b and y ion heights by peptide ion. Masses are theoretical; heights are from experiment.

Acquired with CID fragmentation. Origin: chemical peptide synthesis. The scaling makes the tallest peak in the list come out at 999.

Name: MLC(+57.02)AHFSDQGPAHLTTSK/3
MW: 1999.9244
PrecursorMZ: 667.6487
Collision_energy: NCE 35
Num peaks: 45
234.14 62 y2
245.13 103 b2
335.19 41 y3
343.70 103 y6++
380.67 10 b6++
405.16 113 b3
424.18 51 b7++
427.74 165 y8++
436.24 175 y4
456.25 206 y9++
476.20 82 b4
520.28 299 y10++
545.73 51 b9++
549.32 134 y5
574.24 237 b10++
577.79 196 y11++
613.26 237 b5
621.31 258 y12++
622.76 113 b11++
658.28 999 b12++
686.38 237 y6
694.84 237 y13++
726.81 124 b13++
757.42 103 y7
760.33 165 b6
763.37 618 y14++
783.35 155 b14++
798.89 515 y15++
833.88 113 b15++
847.36 51 b7
854.47 237 y8
878.91 947 y16++
884.40 103 b16++
911.49 196 y9
927.92 103 b17++
935.45 319 y17++
962.39 679 b8
1039.55 103 y10
1090.44 124 b9
1147.47 103 b10
1154.58 21 y11
1241.61 51 y12
1315.56 21 b12
1388.68 10 y13
1452.61 10 b13

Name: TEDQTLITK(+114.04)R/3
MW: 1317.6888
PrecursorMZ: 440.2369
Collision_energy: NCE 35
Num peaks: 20
175.12 30 y1
231.10 200 b2
259.66 190 y3++
316.20 450 y4++
346.12 40 b3
372.74 60 y5++
417.26 220 y2
423.26 60 y6++
474.18 30 b4
487.29 30 y7++
518.30 999 y3
544.81 699 y8++
572.80 20 b9++
575.23 320 b5
609.33 70 y9++
631.39 679 y4
688.31 450 b6
744.47 40 y5
801.40 40 b7
845.52 10 y6

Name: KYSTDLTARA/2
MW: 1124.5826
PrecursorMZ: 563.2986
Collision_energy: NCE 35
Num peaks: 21
246.16 20 y2
292.17 110 b2
317.19 40 y3
354.68 50 b6++
374.20 20 y7++
379.20 30 b3
405.21 20 b7++
418.24 100 y4
440.72 40 b8++
480.25 30 b4
499.25 60 y9++
518.77 699 b9++
531.32 559 y5
595.27 160 b5
646.35 150 y6
708.36 50 b6
747.40 180 y7
809.40 30 b7
834.43 999 y8
880.44 40 b8
997.49 889 y9

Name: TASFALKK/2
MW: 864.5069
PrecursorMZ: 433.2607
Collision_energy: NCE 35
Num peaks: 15
147.11 70 y1
173.09 270 b2
260.12 40 b3
275.21 40 y2
347.22 290 y6++
382.74 150 y7++
388.29 60 y3
407.19 50 b4
459.33 130 y4
478.23 20 b5
591.31 40 b6
606.40 180 y5
693.43 999 y6
719.41 30 b7
764.47 40 y7

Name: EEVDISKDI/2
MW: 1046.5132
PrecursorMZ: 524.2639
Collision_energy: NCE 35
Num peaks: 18
231.63 13 y4++
247.13 158 y2
259.09 53 b2
358.16 26 b3
375.22 158 y3
395.22 105 y7++
401.20 13 b7++
458.72 223 b8++
459.74 26 y8++
462.26 999 y4
473.19 39 b4
575.34 289 y5
586.27 118 b5
673.30 39 b6
690.37 263 y6
789.44 145 y7
801.40 66 b7
916.43 171 b8

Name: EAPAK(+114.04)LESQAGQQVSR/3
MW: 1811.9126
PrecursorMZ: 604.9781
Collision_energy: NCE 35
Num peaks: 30
175.12 33 y1
201.09 33 b2
262.15 400 y2
309.17 33 y5++
337.68 100 y6++
361.22 233 y3
362.70 67 b6++
369.18 67 b4
373.20 166 y7++
437.23 100 y8++
470.74 300 b8++
480.75 466 y9++
489.28 266 y4
534.77 67 b9++
545.27 366 y10++
570.29 133 b10++
598.80 100 b11++
617.34 200 y5
662.83 33 b12++
674.36 999 y6
722.88 133 y12++
724.40 67 b6
726.86 33 b13++
745.40 433 y7
758.40 133 y13++
776.39 166 b14++
806.92 500 y14++
819.91 67 b15++
873.45 67 y8
960.49 100 y9

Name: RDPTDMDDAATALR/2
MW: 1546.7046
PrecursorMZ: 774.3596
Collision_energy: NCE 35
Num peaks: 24
272.14 290 b2
288.20 10 y2
460.29 10 y4
470.24 30 b4
509.20 30 b9++
531.32 40 y5
585.26 819 b5
602.36 729 y6
696.31 20 y13++
716.30 260 b6
717.39 529 y7
831.33 350 b7
832.42 160 y8
946.36 549 b8
963.46 999 y9
1017.39 50 b9
1078.48 40 y10
1088.43 60 b10
1179.53 10 y11
1189.48 40 b11
1260.52 40 b12
1276.58 639 y12
1373.60 190 b13
1391.61 50 y13

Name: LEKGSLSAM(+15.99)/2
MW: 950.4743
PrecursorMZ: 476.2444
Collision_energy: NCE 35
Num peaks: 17
166.05 689 y1
237.09 340 y2
243.13 380 b2
324.12 450 y3
371.23 70 b3
393.72 30 b8++
419.70 60 y8++
428.25 50 b4
437.21 220 y4
515.28 190 b5
524.24 40 y5
581.26 260 y6
628.37 729 b6
709.35 999 y7
715.40 400 b7
786.44 879 b8
838.40 160 y8

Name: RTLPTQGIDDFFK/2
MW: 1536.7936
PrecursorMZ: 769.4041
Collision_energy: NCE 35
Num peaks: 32
258.16 11 b2
294.18 136 y2
371.24 136 b3
377.71 34 b7++
434.26 45 b8++
441.25 409 y3
468.29 34 b4
485.24 23 y8++
491.77 45 b9++
535.76 34 y9++
549.28 45 b10++
556.28 477 y4
569.34 91 b5
584.29 11 y10++
622.82 45 b11++
671.30 159 y5
691.35 79 y12++
696.35 79 b12++
697.40 204 b6
754.42 159 b7
784.39 23 y6
841.41 148 y7
867.50 170 b8
969.47 34 y8
982.53 726 b9
1070.52 34 y9
1097.56 999 b10
1167.57 159 y10
1244.63 522 b11
1280.65 45 y11
1381.70 57 y12
1391.70 375 b12

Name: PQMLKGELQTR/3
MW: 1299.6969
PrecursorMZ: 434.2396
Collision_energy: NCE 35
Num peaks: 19
175.12 10 y1
226.12 140 b2
259.16 20 y4++
276.17 40 y2
352.19 20 y6++
357.16 60 b3
392.70 40 b7++
404.23 100 y3
416.24 150 y7++
449.25 10 b8++
470.24 60 b4
472.78 90 y8++
517.31 120 y4
538.30 999 y9++
598.34 30 b5
602.33 400 y10++
646.35 20 y5
703.37 160 y6
831.47 30 y7